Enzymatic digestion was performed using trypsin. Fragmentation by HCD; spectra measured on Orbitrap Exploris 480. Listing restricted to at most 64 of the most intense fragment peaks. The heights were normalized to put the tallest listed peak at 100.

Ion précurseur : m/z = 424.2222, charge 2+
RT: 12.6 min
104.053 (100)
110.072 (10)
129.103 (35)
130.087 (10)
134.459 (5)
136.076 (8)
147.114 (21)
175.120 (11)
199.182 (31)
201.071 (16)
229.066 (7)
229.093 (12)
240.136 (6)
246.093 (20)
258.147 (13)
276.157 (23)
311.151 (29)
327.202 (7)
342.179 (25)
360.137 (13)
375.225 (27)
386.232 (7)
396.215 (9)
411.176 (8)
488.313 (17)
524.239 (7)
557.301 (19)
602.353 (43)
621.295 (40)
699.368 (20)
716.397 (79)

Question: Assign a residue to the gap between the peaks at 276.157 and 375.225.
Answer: Taking the difference yields 99.068, in agreement with valine (V), residue mass 99.068.

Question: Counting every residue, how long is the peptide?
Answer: 7 residues.

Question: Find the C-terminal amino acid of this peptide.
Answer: K = lysine.

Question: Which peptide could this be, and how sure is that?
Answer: {"MNNLVEK": 0.99}

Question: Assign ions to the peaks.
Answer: M immonium = 104.053; y1-H2O = 129.103; y1-NH3 = 130.087; y1 = 147.114; b2-NH3 = 229.066; int. NN = 229.093; b2 = 246.093; y2-H2O = 258.147; y2 = 276.157; int. NNL = 342.179; b3 = 360.137; y3 = 375.225; y4 = 488.313; y5 = 602.353; y6-NH3 = 699.368; y6 = 716.397

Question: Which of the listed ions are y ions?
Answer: y1, y2, y3, y4, y5 and y6.